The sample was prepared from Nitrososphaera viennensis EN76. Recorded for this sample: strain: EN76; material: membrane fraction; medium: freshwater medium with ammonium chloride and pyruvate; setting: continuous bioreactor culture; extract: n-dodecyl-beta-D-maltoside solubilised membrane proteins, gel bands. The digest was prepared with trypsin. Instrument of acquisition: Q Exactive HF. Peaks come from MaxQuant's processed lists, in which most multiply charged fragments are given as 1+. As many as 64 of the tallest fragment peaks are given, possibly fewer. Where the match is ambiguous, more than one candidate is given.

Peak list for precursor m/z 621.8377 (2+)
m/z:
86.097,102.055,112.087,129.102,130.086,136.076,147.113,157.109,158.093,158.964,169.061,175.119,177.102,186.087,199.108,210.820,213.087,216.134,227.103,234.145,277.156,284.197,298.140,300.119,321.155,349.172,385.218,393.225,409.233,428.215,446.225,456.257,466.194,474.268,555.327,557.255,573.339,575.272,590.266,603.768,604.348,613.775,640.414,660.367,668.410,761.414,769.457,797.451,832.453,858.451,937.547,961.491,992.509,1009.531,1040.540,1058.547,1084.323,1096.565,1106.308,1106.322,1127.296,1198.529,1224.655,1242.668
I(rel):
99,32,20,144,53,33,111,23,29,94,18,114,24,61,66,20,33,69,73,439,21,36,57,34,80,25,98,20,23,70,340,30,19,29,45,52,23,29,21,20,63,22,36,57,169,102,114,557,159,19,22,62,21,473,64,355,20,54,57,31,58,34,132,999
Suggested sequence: RIDAVLEPDSK, 0.99
Modifications: none
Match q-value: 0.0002
Source protein: Uncharacterized protein (NVIE_028890, A0A060HPV5)
Fragment assignments: precursor = 1242.668, b7 = 797.451, b9 = 1009.531, y2 = 234.145, y4 = 446.225, b6 = 668.410, y1-H2O = 129.102, a7 = 769.457, y1 = 147.113, imm. L/I = 86.097, b3 = 385.218, int EP = 227.103, y4-H2O = 428.215, y2-H2O = 216.134, int EP-CO = 199.108, b10 = 1096.565, y1-NH3 = 130.086, y5-H2O = 557.255, b5 = 555.327, a6 = 640.414, int AVL = 284.197, int PDS = 300.119, int PD = 213.087, imm. E = 102.055, b4 = 456.257, y5 = 575.272, y3 = 349.172, b9-NH3 = 992.509, imm. R-NH3 = 112.087, y8 = 858.451